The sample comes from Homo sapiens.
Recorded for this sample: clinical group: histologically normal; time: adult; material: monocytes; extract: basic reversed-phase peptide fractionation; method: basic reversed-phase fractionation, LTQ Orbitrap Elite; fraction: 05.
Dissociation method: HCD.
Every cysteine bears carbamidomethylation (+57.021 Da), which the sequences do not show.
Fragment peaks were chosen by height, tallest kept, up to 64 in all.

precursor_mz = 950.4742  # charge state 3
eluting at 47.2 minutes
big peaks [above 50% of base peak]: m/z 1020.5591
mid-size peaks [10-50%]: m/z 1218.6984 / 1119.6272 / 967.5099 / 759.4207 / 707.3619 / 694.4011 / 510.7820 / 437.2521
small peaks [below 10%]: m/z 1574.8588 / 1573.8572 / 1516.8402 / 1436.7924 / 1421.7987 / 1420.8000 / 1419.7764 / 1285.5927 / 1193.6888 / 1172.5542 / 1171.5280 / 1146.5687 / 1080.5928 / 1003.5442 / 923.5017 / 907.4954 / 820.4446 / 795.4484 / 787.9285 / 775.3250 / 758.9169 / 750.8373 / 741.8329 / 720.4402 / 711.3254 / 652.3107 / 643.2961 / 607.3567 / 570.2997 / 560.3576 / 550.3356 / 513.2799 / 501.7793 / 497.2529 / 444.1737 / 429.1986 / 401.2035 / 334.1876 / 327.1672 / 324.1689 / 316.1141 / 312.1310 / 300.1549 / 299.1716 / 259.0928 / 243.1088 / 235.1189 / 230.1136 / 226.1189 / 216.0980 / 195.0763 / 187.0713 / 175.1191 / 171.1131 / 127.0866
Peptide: TQFM[+15.9949]NHPWINQSMVVPQTPLHTAR - very strong
Mods: oxidation on M4; Precursor mass error: +3.7 ppm; Share of listed intensity explained: 51%; Source protein: MAP kinase-activated protein kinase 3 (MAPKAPK3, Q16644); Taxon: Homo sapiens; Measured neutral mass: 2848.401 Da; Order taken from the database: T1-Q2, F3-H6, P7-I9, Q11-S12, P19-A23
Peak annotations: 175.1191 [y1], 216.0980 [internal-QS], 226.1189 [internal-PQ], 230.1136 [b2], 235.1189 [internal-HP], 243.1088 [internal-NQ], 327.1672 [internal-PQT], 501.7793 [y9-H2O 2+], 510.7820 [y9 2+], 643.2961 [b10 2+], 694.4011 [y6], 711.3254 [b6-CH4SO], 741.8329 [b12-H2O 2+], 750.8373 [b12 2+], 775.3250 [b6], 795.4484 [y7], 923.5017 [y8], 1003.5442 [y9-NH3], 1020.5591 [y9], 1119.6272 [y10], 1171.5280 [b9], 1218.6984 [y11], 1285.5927 [b10]